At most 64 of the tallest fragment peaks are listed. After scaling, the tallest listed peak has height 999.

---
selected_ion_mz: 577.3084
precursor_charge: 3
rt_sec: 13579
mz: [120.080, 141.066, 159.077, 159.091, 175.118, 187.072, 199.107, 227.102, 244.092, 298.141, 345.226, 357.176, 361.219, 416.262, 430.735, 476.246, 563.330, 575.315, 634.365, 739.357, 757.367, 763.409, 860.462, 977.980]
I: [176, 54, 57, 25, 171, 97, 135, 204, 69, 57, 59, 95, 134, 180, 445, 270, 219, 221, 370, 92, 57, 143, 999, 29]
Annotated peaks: 860.462 [y8], 430.735 [y8++], 634.365 [y6], 563.330 [y5], 227.102 [PE internal], 416.262 [y4], 120.080 [imm F], 175.118 [y1], 763.409 [y7], 199.107 [PE-CO internal], 187.072 [b2], 357.176 [LDQ internal], 739.357 [b7-H2O], 244.092 [DQ internal], 345.226 [y3], 298.141 [PEA internal], 159.077 [a2], 757.367 [b7]
Putative peptide: GETLDQLLPEAFAVAR
Certainty: tentative, 50%
Other possibilities: GETLDQILPEAFAVAR [tentative, 50%]
Leucine and isoleucine cannot be told apart here.

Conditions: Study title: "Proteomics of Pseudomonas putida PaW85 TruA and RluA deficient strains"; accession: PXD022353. The sample was obtained from Pseudomonas putida KT2440. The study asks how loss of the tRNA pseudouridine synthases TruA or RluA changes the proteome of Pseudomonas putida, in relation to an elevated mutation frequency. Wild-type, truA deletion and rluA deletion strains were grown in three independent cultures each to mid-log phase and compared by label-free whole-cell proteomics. Experimental condition: strain: PaW85 (KT2440 isogenic); material: whole cells; genotype: truA deletion; medium: M9 glucose + casamino acids; time: mid-log phase. Protease used: trypsin. MS instrument: LTQ Orbitrap XL.